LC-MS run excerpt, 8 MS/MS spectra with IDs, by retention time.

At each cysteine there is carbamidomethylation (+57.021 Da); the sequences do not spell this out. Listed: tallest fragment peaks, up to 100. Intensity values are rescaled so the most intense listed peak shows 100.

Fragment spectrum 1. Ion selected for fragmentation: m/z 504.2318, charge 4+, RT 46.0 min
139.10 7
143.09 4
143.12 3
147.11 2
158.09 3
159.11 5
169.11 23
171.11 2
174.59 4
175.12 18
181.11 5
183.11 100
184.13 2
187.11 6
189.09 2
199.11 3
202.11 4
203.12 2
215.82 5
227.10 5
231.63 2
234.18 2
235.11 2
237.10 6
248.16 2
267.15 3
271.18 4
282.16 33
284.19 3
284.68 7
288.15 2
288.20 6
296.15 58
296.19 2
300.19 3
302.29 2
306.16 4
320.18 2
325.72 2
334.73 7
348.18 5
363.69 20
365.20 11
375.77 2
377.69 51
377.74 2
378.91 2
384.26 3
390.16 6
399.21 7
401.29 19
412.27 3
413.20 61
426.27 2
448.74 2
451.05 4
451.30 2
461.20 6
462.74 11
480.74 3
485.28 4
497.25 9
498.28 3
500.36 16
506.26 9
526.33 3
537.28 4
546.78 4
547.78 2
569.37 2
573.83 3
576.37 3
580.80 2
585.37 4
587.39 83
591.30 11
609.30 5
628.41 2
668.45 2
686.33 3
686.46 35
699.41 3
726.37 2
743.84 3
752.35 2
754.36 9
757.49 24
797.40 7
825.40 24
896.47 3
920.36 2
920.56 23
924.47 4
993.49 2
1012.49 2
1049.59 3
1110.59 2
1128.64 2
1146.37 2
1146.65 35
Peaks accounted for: y1 +R 175.12, y7++ 480.74, y8++ +I 537.28, y9++ +S 580.80, y10++ +G 609.30, y13++ +DGN 752.35, y1-NH3 158.09, y13-NH3++ 743.84, a2 267.15
Top candidate: FFDTDGNGSISREEFHR
Confidence in the match: highly likely
Mods: none
Explained intensity: 5%

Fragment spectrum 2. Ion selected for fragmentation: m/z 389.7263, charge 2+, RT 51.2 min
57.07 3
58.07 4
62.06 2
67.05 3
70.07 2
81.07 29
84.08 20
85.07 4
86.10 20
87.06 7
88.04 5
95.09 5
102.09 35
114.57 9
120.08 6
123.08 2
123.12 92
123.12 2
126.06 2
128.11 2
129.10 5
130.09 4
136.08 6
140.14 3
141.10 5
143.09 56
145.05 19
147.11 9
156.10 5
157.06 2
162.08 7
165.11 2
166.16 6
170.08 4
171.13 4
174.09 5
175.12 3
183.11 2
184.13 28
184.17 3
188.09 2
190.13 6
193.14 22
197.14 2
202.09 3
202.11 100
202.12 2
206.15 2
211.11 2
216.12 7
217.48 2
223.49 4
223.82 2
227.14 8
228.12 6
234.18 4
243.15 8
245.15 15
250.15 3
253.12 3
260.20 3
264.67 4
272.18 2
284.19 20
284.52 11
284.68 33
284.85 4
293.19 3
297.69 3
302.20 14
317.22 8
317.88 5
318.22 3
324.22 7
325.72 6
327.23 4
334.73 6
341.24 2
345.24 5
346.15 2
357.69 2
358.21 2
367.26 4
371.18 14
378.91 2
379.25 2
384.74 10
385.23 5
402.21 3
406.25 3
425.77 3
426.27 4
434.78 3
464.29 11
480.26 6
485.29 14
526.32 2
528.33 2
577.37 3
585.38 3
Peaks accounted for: y1 +K 147.11, y2 +L 260.20, y3 +G 317.22, y4 +F 464.29, y5 +L 577.37, y1-H2O 129.10, y1-NH3 130.09, a1 87.06, a2 174.09, K-NH3 immonium 84.08, L/I immonium 86.10, F immonium 120.08
Top candidate: NSLFGLK
Confidence in the match: highly likely
Mods: none
Explained intensity: 12%

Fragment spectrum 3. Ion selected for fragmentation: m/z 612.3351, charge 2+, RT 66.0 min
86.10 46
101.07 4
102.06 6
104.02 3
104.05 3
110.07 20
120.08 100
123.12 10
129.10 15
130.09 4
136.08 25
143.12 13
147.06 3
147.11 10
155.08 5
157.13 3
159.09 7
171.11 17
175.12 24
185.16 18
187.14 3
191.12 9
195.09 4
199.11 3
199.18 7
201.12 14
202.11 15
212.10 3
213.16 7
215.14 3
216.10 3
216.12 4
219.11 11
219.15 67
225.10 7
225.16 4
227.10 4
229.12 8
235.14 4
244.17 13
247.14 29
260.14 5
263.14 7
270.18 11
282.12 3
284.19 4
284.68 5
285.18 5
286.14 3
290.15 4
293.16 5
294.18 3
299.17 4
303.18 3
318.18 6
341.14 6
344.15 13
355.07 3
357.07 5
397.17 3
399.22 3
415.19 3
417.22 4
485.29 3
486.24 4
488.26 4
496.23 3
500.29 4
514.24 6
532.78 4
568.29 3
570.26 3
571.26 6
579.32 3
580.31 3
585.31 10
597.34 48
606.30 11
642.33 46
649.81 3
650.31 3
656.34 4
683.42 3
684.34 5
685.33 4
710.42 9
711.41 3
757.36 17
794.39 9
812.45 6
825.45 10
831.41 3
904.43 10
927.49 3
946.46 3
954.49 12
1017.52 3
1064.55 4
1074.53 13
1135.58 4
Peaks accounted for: y1 +R 175.12, y2 +D 290.15, y5 +PPL 597.34, y5++ 299.17, y6 +I 710.42, y7 +D 825.45, y8 +E 954.49, b2 +GL 171.11, b3 +V 270.18, b4 +E 399.22, y5-H2O 579.32, y5-NH3 580.31, a2 143.12, internal VED 344.15, L/I immonium 86.10, E immonium 102.06
Top candidate: GLVEDIPPLDR
Confidence in the match: almost certain
Mods: none
Explained intensity: 24%
Another precursor seems to contribute: LVYVILAHDEPAQIVR (3+), giving b2 213.16, y6 683.42, y8 927.49, y9 1064.55, y10 1135.58

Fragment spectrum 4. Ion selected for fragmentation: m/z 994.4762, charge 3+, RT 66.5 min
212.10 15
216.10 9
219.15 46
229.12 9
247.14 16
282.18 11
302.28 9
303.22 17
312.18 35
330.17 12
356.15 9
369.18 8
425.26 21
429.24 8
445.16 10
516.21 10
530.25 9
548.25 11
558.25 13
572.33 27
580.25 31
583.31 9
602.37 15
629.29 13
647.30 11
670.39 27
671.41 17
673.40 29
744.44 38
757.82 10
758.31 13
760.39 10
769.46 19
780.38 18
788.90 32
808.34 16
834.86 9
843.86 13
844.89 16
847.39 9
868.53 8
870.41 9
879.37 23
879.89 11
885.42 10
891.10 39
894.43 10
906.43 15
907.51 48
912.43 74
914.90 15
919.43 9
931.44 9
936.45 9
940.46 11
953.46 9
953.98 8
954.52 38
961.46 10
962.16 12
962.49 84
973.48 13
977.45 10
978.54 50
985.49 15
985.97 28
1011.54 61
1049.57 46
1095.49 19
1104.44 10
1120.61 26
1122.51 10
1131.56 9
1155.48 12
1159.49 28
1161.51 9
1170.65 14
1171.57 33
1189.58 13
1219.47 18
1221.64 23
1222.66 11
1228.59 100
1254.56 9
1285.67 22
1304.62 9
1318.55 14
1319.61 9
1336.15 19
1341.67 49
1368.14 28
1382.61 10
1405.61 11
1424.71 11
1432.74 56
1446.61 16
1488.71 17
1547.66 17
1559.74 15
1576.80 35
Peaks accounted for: y2 +RK 303.22, y5 +ALD 602.37, y6 +A 673.40, y7 +A 744.44, y8 +Y 907.51, y9 +A 978.54, y10 +A 1049.57, y11 +A 1120.61, y15 1576.80, y15++ 788.90, y21++ 1131.56, y24++ +NM[Oxidation]D 1319.61, y25++ +P 1368.14, y25+++ 912.43, y26+++ +F 961.46, b2 +VF 247.14, b9 1122.51, b12 +PAD 1405.61, y25-CH4SO++ 1336.15, a2 219.15, internal PEE 356.15
Top candidate: VFPNM[Oxidation]DVM[Oxidation]RPADPEETAAAYAAALDRK
Confidence in the match: almost certain
Mods: oxidation on M5 and oxidation on M8
Explained intensity: 28%
Another precursor seems to contribute: DLTLTGAVDQM[Oxidation]YSEM[Oxidation]AGR (2+), giving b2 229.12, b3 330.17, y9 1104.44, y10 1219.47, y11 1318.55, y13 1446.61, y14 1547.66

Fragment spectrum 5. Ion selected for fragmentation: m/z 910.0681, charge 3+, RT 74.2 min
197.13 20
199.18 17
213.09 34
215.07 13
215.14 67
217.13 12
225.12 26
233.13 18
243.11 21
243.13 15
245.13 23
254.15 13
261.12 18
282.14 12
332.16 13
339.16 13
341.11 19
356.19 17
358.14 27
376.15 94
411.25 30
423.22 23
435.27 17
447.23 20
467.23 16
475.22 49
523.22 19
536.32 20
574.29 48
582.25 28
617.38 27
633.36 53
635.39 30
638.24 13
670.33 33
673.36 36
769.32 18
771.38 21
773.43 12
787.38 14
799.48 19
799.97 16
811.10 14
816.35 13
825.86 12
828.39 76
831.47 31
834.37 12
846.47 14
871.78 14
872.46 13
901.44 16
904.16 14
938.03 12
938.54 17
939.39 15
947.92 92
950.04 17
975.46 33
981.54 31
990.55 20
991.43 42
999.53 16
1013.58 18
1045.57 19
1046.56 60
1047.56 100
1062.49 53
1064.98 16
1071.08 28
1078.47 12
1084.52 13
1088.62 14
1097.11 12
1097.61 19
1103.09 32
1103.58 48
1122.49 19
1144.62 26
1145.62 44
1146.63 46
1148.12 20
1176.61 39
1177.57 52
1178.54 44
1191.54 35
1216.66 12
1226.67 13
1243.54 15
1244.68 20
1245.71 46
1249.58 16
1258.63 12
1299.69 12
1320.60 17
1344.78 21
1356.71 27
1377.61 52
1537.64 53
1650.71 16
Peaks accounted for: y3 +HVR 411.25, y6 +GSD 670.33, y7 +T 771.38, y8 +G 828.39, y9 +F 975.46, y10 +S 1062.49, y11 +E 1191.54, y12 +E 1320.60, y13 +G 1377.61, y14++ +C 769.32, y15 +I 1650.71, y15++ 825.86, y17++ +PF 947.92, y18++ +S 991.43, y19++ +F 1064.98, y20++ +D 1122.49, y23++ +GGQ 1243.54, b2 +EL 243.13, b8 834.37, b10 +PF 1078.47, b14 1537.64, y17-NH3++ 939.39, b2-H2O 225.12, b3-H2O 282.14, b4-H2O 339.16, b5-H2O 467.23, b6-H2O 582.25, b8-H2O 816.35, a2 215.14, internal GGQ 243.11, internal FSP 332.16, internal LGGQ 356.19, internal GGQD 358.14
Top candidate: ELGGQDFSPFICGEESFGTGSDHVR
Confidence in the match: almost certain
Mods: only the fixed ones
Explained intensity: 35%
Another precursor seems to contribute: ALLHTVPELNVGKGPDQINVPIFEK (3+), giving y3 423.22, b4 435.27, b5 536.32, y5 633.36, b6 635.39, y7 846.47, y11 1299.69, y12 1356.71

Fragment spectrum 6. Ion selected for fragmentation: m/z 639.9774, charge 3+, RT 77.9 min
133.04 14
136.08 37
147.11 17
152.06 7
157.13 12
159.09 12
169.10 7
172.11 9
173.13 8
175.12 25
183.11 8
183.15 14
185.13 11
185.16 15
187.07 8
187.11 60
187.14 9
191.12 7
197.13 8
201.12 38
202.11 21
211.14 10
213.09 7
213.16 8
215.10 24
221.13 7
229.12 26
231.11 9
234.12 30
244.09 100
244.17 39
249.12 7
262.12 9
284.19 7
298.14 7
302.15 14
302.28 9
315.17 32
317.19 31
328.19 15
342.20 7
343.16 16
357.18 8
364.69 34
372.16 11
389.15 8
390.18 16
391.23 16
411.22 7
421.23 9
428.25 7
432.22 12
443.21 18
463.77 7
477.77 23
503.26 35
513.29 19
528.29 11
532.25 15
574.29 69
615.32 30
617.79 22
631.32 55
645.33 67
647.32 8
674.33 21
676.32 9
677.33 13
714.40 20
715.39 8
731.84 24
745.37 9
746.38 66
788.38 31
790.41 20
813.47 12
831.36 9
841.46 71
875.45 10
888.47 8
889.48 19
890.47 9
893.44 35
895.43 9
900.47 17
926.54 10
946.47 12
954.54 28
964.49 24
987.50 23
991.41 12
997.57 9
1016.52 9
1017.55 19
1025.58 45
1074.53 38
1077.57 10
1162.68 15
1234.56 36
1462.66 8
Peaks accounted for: y1 +K 147.11, y2 +P 244.17, y3 +F 391.23, y4 +H 528.29, y5 +S 615.32, y6 +V 714.40, y7 +W 900.47, y8 +S 987.50, y9 +S 1074.53, y10 +C 1234.56, y10++ 617.79, y11++ +I 674.33, y12++ +D 731.84, y13++ +L 788.38, y15++ +DV 895.43, b3 +GAD 244.09, b4 +V 343.16, a4 315.17, internal DVL 328.19, internal LDI 342.20, internal SHF 372.16, internal DIC 389.15, internal DVLD 443.21, C(cam) immonium 133.04, W immonium 159.09
Top candidate: GADVLDICSSWVSHFPK
Confidence in the match: almost certain
Mods: only the fixed ones
Explained intensity: 30%
Another precursor seems to contribute: YRPDVPILAFTAAADAAR (3+), giving y1 175.12, y3 317.19, y4 432.22, y5 503.26, b4 532.25, y6 574.29, b5 631.32, y7 645.33, y8 746.38, b7 841.46, y9 893.44, b8 954.54, y10 964.49, b9 1025.58, y11 1077.57

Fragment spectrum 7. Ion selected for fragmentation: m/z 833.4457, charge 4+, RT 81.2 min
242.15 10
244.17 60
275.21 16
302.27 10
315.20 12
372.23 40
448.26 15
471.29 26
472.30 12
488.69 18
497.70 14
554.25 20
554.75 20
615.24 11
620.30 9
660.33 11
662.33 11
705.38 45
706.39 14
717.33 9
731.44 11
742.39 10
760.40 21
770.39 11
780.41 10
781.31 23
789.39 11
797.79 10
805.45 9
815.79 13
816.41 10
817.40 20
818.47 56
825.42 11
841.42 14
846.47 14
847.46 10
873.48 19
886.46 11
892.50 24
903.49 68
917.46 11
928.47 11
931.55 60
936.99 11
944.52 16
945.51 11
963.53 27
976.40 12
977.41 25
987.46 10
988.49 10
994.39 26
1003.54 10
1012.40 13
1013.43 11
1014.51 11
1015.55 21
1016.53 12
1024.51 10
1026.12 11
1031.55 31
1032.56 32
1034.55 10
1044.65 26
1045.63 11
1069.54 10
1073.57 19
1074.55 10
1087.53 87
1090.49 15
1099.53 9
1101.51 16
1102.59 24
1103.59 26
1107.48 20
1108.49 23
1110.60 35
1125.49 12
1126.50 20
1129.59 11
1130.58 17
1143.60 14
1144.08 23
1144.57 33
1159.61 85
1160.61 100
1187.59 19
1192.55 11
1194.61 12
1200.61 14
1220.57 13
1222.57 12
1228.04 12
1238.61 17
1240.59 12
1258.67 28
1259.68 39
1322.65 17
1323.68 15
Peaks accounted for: y2 +KK 275.21, y6 705.38, y7 +I 818.47, y8 +L 931.55, y9 +L 1044.65, y20++ 1129.59, b8 760.40, b9 +L 873.48, b10 +A 944.52, b11 +E 1073.57, b12 +G 1130.58, b13 +G 1187.59, b16++ +PFK 780.41, b18++ +PD 886.46, b19++ +T 936.99, b21++ +WD 1087.53, b22++ +I 1144.08, b23++ +L 1200.61, y3-H2O 372.23, y17-NH3++ 1015.55, b8-H2O 742.39, b19-NH3++ 928.47, a12 1102.59, a13 1159.61, internal PDTWD 615.24, a12 iso1 1103.59, a13 iso1 1160.61
Top candidate: LRGSTASSLAEGGPFKPDTWDILLISDLDKK
Confidence in the match: almost certain
Mods: none
Explained intensity: 40%

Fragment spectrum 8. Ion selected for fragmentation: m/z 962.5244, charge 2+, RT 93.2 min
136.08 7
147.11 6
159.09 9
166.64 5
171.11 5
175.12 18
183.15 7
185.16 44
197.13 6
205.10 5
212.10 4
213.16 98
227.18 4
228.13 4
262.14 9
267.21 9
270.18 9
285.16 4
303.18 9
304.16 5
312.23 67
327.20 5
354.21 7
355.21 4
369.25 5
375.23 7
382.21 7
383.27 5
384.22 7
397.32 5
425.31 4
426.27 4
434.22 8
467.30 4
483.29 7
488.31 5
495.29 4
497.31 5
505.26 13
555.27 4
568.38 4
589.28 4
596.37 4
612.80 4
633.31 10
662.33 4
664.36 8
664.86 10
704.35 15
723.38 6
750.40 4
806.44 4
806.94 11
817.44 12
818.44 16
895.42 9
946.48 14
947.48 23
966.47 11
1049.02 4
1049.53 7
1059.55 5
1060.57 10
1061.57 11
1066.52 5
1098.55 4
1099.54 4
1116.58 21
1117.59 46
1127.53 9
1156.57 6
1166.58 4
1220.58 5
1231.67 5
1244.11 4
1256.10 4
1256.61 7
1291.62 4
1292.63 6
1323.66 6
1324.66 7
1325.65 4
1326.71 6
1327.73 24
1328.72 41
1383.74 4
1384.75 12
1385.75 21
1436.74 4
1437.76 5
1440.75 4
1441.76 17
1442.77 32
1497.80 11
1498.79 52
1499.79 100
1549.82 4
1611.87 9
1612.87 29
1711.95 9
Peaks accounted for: y1 +K 147.11, y2 +D 262.14, y3 +I 375.23, y4 +L 488.31, b9 1127.53, b10++ +P 612.80, b11 +V 1323.66, b11++ 662.33, b12 +I 1436.74, b13 +L 1549.82, b9-H2O++ 555.27, a9 1099.54, b11 iso1 1324.66, b12 iso1 1437.76
Top candidate: RMPAFFETFPVILIDK
Confidence in the match: highly likely
Mods: none
Explained intensity: 7%
Another precursor seems to contribute: LVVIGGGPIGLELAQAMQR (2+), giving y1 175.12, b2 213.16, y2 303.18, b3 312.23, b4 425.31, y3 434.22, y4 505.26, b7 596.37, y5 633.31, y6 704.35, y7 817.44, y8 946.48, y10 1116.58, y12 1326.71, y13 1383.74

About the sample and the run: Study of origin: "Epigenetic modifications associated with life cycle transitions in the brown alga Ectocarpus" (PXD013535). The sample is from Ectocarpus siliculosus. Recorded for this sample: strain: Ec32; material: histones from isolated nuclei; extract: acid-extracted histones, SDS-PAGE gel band, protease digest. Proteolytic enzyme: trypsin. MS instrument: Q Exactive HF-X | fragmentation: HCD.